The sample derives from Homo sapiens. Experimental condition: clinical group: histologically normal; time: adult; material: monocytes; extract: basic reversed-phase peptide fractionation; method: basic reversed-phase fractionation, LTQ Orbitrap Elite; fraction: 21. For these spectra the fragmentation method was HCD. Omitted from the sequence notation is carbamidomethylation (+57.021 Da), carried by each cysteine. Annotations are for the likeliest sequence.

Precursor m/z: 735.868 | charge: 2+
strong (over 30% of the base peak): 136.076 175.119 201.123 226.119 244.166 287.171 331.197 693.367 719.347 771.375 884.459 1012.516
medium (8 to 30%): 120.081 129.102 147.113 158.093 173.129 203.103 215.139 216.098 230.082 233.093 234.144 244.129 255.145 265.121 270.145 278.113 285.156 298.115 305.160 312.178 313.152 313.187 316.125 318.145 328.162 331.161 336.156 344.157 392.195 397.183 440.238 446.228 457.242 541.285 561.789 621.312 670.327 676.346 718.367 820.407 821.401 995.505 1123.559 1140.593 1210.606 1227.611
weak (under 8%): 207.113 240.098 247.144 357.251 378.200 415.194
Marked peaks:
ion	m/z
y1	175.119
y2	312.178
y3	440.238
y4	541.285
y5	670.327
y6	771.375
y7	884.459
y8	1012.516
y10	1227.611
b2	244.129
b3	331.161
y1-NH3	158.093
y9-NH3	1123.559
y9-H2O(2+)	561.789
b2-H2O	226.119
b3-H2O	313.152
internal-SQQ	344.157
internal-LSQQ	457.242
Potential peptides:
#1 [+43.0058]-SLSQQLTETQHR - almost certain, 99%
Molecular formula: C59H99N21O23
Calculated mass: 1469.7223 Da
Explained intensity: 33%
Cleavages seen: 10 of 11